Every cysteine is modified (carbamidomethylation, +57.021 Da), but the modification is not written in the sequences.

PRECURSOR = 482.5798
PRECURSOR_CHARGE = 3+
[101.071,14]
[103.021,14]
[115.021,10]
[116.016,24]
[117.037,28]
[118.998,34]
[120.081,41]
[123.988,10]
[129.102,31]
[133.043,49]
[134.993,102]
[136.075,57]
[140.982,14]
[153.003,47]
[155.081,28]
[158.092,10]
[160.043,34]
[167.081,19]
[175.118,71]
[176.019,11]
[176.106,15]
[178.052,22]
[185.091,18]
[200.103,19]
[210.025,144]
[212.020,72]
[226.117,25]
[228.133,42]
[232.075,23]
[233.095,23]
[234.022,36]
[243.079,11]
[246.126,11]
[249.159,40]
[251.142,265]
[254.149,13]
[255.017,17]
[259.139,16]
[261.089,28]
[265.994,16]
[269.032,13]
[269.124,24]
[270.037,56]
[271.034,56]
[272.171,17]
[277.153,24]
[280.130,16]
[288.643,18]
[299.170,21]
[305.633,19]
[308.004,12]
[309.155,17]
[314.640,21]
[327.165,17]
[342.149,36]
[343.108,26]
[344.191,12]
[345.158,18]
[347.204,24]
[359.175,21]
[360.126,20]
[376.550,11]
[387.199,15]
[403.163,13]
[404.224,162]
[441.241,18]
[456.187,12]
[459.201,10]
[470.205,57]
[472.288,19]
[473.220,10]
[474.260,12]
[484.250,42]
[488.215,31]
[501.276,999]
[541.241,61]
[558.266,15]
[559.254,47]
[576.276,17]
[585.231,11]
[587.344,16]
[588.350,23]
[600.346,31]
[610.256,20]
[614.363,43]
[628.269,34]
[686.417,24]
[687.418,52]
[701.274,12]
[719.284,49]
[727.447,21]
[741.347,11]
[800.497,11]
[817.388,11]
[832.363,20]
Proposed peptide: EMVQACLLPGATR (secure, 99%)
PTMs: only the fixed ones
Elemental formula: C60H104N18O19S2
Theoretical neutral mass: 1444.7167 Da
Intensity explained: 60%
Bond coverage: 9 of 12
From protein: Small ribosomal subunit protein uS14c (rps14, P56804)
Stretches of unproven order: E1-M2, V3-Q4, A11-T12
Assigned peaks: 101.071 immonium Q | 133.043 immonium C(cam) | 155.081 PG internal | 158.092 y1-NH3+ | 175.118 y1+ | 200.103 QA internal | 226.117 PGA internal | 228.133 VQ internal | 232.075 AC internal | 233.095 a2+ | 243.079 b2-H2O+ | 251.142 y5++ | 259.139 y2-NH3+ | 261.089 b2+ | 299.170 y6-NH3++ | 327.165 PGAT internal | 342.149 b3-H2O+ | 345.158 ACL internal | 347.204 y3+ | 359.175 MVQ internal | 387.199 y4-NH3+ | 404.224 y4+ | 459.201 VQAC internal | 470.205 b4-H2O+ | 473.220 QACL internal | 484.250 y5-NH3+ | 488.215 b4+ | 501.276 y5+ | 541.241 b5-H2O+ | 559.254 b5+ | 614.363 y6+ | 701.274 b6-H2O+ | 719.284 b6+ | 727.447 y7+ | 832.363 b7+

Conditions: The sample analysed here came from Arabidopsis thaliana. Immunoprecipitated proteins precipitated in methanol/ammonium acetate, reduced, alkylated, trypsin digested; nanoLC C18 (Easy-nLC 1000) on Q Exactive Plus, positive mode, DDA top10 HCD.